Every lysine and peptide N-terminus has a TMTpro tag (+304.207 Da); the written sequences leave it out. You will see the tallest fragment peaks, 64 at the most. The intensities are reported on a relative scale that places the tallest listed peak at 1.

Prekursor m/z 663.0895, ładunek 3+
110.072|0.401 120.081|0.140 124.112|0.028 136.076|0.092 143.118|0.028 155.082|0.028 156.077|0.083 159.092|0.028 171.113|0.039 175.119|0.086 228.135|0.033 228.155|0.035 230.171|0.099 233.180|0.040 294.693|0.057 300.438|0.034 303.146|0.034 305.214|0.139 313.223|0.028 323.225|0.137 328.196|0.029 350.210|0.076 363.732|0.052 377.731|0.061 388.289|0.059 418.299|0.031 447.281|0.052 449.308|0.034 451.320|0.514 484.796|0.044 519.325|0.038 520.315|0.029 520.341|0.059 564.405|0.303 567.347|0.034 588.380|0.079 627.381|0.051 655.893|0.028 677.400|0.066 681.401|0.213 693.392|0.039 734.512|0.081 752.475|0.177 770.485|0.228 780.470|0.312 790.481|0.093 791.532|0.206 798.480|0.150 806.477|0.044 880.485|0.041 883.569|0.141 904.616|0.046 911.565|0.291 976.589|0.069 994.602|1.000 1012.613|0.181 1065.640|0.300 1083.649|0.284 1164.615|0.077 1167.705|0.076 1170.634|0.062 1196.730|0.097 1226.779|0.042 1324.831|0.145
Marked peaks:
- y1 +K, 451.32
- y2 +L, 564.41
- y4 +GI, 734.51
- y5 +G, 791.53
- y6 +L, 904.62
- b4(2+), 350.21
- b5 +V, 798.48
- b6 +L, 911.57
- b7 +T, 1012.61
- b8 +A, 1083.65
- b9 +L, 1196.73
- b10(2+) +G, 627.38
- b11(2+) +G, 655.89
- b4-H2O, 681.40
- b5-H2O, 780.47
- b6-H2O(2+), 447.28
- b7-H2O, 994.60
- b8-H2O, 1065.64
- a5, 770.49
- a6, 883.57
- LG-CO internal, 143.12
- LG internal, 171.11
- LGG internal, 228.14
- H immonium, 110.07
- whole tag, 305.21
Leading candidate: HGTVVLTALGGILK [99%]
Elemental formula: C79[13C]14H161N19[15N]4O23
Theoretical neutral mass: 1986.2487 Da
Precursor error: -1.0 ppm
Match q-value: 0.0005
Protein: Myoglobin (MB, P68082)
Location: 65-78
Residues the ladder does not order: H1-V4

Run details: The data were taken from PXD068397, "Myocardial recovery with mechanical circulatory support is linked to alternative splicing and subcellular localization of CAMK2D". The sample comes from Homo sapiens. Protease used: trypsin. MS/MS acquired on Q Exactive HF-X. Fragments with a clear isotope pattern were recalculated as singly charged ions.